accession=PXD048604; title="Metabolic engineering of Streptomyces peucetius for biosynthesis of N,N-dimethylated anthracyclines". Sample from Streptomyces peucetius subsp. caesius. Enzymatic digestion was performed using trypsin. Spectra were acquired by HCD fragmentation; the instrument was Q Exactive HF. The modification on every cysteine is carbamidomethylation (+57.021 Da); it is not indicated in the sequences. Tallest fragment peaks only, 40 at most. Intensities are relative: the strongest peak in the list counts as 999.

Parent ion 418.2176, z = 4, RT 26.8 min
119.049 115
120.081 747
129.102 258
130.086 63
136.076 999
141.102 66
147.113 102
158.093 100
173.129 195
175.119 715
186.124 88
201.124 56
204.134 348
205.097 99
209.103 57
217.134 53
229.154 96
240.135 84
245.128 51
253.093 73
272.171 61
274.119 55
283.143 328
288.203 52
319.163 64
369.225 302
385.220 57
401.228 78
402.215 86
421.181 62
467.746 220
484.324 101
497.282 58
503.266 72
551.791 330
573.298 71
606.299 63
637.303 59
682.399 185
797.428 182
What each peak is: 175.119 y1 +R, 272.171 y2 +P, 369.225 y3 +P, 497.282 y4 +Q, 682.399 y6 +GK, 797.428 y7 +D, 467.746 y8(2+) +H, 503.266 y9(2+) +A, 551.791 y10(2+) +P, 158.093 y1-NH3, 283.143 a2, 173.129 int(SI-CO), 186.124 int(GK), 201.124 int(SI), 205.097 int(FG), 209.103 int(AH), 253.093 int(HD), 421.181 int(PAHD), 606.299 int(PAHDGK), 120.081 Imm-F, 136.076 Imm-Y
Hits: {"YFGSIPAHDGKQPPR": "strong, 95%"}
Modified residues: none
Molecular formula: C76H112N22O21
Calculated monoisotopic mass: 1668.8372 Da
Explained intensity: 73%
Bonds covered: 9 of 14
Neutral mass: 1668.841 Da